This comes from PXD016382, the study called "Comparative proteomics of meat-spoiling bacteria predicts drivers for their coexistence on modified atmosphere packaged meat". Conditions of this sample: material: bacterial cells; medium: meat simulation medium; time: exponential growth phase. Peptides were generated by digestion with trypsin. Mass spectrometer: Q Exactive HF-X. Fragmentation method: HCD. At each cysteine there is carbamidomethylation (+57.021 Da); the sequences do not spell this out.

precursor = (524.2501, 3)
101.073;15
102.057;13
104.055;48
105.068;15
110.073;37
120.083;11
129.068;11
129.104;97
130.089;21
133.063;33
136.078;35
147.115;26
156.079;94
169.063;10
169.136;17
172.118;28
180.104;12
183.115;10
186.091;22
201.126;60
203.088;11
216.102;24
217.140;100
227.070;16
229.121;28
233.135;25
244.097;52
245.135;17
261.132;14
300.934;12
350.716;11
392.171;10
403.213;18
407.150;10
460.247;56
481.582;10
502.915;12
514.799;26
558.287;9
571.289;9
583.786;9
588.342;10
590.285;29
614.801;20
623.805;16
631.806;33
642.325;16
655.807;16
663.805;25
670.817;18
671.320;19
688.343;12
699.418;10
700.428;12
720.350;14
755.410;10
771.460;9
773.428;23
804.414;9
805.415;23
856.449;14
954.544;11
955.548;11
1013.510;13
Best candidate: MLM[Oxidation]MQM[Oxidation]GQKPSEK 0.65; else MLM[Oxidation]M[Oxidation]QMGQKPSEK 0.25
The fragments leave the site open.
Precursor neutral mass: 1569.728 Da
Fragment matches, assuming the first: 217.140 [a2], 129.104 [y1-H2O], 460.247 [y4], 104.055 [Imm-M], 631.806 [y11-CH4SO²⁺], 590.285 [y10²⁺], 147.115 [y1], 663.805 [y11²⁺], 773.428 [y7], 130.089 [y1-NH3], 245.135 [b2], 101.073 [Imm-Q], 720.350 [y12²⁺], 102.057 [Imm-E], 502.915 [p-CH4SO³⁺], 588.342 [y5], 407.150 [internal-M[Oxidation]MQ], 755.410 [y7-H2O], 392.171 [b3], 558.287 [y10-CH4SO²⁺]